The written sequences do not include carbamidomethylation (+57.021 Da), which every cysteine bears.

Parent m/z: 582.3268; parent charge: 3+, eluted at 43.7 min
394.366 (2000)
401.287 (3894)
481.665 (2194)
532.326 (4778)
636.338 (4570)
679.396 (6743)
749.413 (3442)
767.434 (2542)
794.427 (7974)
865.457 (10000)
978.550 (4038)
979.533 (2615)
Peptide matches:
* VIGPDATILADFMLIR - 90%
Formula: C80H133N19O22S
Precursor mass error: -0.4 ppm
Cleavages seen: 6 of 15
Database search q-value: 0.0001
Precursor neutral mass: 1743.959 Da
Order taken from the database: V1-I8, L14-R16
Fragment matches:
394.366 (2000) (unassigned)
401.287 (3894) (y3+)
481.665 (2194) (unassigned)
532.326 (4778) (y4+)
636.338 (4570) (b7-H2O+)
679.396 (6743) (y5+)
749.413 (3442) (b8-H2O+)
767.434 (2542) (b8+)
794.427 (7974) (y6+)
865.457 (10000) (y7+)
978.550 (4038) (y8+)
979.533 (2615) (unassigned)

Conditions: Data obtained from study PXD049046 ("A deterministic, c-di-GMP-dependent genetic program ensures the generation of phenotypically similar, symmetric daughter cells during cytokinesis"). The sample was sourced from Myxococcus xanthus. Sample conditions: material: cells; treatment: biotin 100 µM and cephalexin 35 µg/ml; time: 4 h; medium: 1% CTT liquid medium; extract: streptavidin enrichment of biotinylated proteins, on-bead tryptic digest. Peptides were generated by digestion with trypsin. These are HCD spectra acquired on Orbitrap Exploris 480.